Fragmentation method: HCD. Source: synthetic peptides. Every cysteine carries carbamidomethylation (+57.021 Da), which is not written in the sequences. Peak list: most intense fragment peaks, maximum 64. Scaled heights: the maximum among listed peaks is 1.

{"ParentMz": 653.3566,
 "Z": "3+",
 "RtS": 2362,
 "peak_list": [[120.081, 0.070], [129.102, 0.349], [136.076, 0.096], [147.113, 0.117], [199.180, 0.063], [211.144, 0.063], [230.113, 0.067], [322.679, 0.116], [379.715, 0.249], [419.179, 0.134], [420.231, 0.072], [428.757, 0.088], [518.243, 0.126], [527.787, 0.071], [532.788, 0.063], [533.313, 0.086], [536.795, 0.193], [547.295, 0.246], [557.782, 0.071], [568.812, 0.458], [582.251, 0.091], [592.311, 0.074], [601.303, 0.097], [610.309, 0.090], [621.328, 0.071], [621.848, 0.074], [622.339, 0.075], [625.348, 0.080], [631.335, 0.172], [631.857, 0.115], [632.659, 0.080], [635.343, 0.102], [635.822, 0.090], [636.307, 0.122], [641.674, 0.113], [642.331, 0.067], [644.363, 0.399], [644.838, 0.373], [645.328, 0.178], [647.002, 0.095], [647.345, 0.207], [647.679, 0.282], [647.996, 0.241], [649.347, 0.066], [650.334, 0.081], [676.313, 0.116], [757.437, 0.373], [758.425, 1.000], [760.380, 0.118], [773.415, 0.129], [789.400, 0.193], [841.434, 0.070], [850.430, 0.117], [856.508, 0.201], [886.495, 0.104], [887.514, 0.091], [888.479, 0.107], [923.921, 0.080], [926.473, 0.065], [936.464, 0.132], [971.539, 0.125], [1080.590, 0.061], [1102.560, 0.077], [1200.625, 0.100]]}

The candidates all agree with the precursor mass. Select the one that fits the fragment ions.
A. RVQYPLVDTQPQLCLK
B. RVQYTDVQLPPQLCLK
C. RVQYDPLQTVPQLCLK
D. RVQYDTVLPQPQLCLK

A fits best. Ion matches (b and y): 17 for A, 8 for B, 8 for C and 10 for D.

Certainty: 99%
Annotated peaks:
- b2-NH3^2, 120.081
- y1-H2O, 129.102
- Y immonium, 136.076
- y1, 147.113
- PL internal, 211.144
- TQ internal, 230.113
- b5^2, 322.679
- y6^2, 379.715
- y3, 420.231
- b7^2, 428.757
- b9-H2O^2, 527.787
- y4, 533.313
- b9^2, 536.795
- b4, 547.295
- b10-NH3^2, 592.311
- b5, 644.363
- prec-H2O^3, 647.345
- prec-NH3^3, 647.679
- b11^2, 649.347
- b6, 757.437
- y6, 758.425
- b14-NH3^2, 841.434
- b7, 856.508
- y7, 886.495
- b8, 971.539
- y9, 1102.560
- b10, 1200.625